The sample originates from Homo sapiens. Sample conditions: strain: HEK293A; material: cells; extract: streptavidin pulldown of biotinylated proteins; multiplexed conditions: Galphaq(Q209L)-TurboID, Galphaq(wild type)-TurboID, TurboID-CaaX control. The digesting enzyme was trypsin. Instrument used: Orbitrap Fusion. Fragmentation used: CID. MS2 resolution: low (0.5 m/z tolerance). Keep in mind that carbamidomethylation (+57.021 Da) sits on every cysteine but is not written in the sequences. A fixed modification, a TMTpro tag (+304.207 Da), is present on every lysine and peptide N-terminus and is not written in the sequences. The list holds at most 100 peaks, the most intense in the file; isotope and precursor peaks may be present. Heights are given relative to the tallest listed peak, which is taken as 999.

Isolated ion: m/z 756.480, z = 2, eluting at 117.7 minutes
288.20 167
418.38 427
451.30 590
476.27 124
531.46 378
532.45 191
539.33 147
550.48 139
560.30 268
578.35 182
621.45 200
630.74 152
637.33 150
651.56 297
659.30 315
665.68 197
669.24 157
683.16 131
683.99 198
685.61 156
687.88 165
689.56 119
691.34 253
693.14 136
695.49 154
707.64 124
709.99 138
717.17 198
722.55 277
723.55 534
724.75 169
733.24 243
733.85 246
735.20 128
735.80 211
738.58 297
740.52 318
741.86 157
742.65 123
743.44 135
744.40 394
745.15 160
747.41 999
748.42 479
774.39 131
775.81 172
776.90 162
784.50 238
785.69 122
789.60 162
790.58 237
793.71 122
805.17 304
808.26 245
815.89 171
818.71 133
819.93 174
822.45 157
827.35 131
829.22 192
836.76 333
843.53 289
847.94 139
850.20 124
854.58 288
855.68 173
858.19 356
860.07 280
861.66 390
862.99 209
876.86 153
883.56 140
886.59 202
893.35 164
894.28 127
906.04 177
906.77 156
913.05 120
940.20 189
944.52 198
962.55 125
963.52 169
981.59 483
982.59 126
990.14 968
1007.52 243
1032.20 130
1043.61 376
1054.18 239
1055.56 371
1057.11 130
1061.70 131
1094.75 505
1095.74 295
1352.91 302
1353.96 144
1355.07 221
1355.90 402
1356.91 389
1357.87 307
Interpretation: LICVATVK (almost certain, 99%)
Mods: only the fixed ones; Elemental formula: C56[13C]14H124N12[15N]4O17S; Calculated monoisotopic mass: 1510.9402 Da; Intensity explained: 25%; Cleavages seen: 7 of 7; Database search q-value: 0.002; Source protein: Lethal(3)malignant brain tumor-like protein 2 (L3MBTL2, Q969R5); Precursor neutral mass: 1510.945 Da; Residues the ladder does not order: none
Assigned peaks:
418.38 → b1
451.30 → y1
531.46 → b2
550.48 → y2
651.56 → y3
691.34 → b3
722.55 → y4
747.41 → precursor-H2O++
790.58 → b4
843.53 → b5-H2O
861.66 → b5
962.55 → b6
981.59 → y6
982.59 → y6 isotope
1061.70 → b7
1094.75 → y7
1095.74 → y7 isotope